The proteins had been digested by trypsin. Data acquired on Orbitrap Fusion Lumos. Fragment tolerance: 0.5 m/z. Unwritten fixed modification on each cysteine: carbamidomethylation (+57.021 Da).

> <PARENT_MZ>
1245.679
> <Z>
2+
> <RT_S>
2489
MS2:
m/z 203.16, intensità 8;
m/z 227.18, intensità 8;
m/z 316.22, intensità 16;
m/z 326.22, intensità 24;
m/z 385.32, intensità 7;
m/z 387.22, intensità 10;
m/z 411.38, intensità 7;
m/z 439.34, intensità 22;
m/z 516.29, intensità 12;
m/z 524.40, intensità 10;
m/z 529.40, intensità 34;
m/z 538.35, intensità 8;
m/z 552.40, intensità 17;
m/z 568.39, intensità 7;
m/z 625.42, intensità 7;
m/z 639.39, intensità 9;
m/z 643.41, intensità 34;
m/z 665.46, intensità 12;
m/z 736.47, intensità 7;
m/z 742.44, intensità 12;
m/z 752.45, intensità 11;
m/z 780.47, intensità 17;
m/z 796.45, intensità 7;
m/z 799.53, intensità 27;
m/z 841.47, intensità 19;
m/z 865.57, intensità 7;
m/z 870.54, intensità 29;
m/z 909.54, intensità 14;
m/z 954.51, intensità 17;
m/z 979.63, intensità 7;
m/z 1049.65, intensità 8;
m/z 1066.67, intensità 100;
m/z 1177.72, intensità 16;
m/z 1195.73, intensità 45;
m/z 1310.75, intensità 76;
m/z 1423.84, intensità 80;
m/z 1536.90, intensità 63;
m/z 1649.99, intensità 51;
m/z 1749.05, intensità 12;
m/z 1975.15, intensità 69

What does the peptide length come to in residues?
Residues: 24.

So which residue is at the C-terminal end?
Lysine, symbol K.

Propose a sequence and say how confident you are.
AMLAEPEVLLLDEPVAGVNPTLAK (confident, 99%)

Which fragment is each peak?
b2 203.16; b3 316.22; b4 387.22; b5 516.29; y5 529.40; y6-H2O 625.42; y6 643.41; b7 or y7 742.44; y8 799.53; b8 841.47; y9 870.54; b9 954.51; y11 1066.67; y12-H2O 1177.72; y12 1195.73; y13 1310.75; y14 1423.84; y15 1536.90; y16 1649.99; y17 1749.05; y19 1975.15

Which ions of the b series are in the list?
b2, b3, b4, b5, b8 and b9.

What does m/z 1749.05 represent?
m/z 1749.05 = y17; the last 17 residues (VLLLDEPVAGVNPTLAK), charge 1+.

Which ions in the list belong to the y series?
y5, y6, y8, y9, y11, y12, y13, y14, y15, y16, y17 and y19.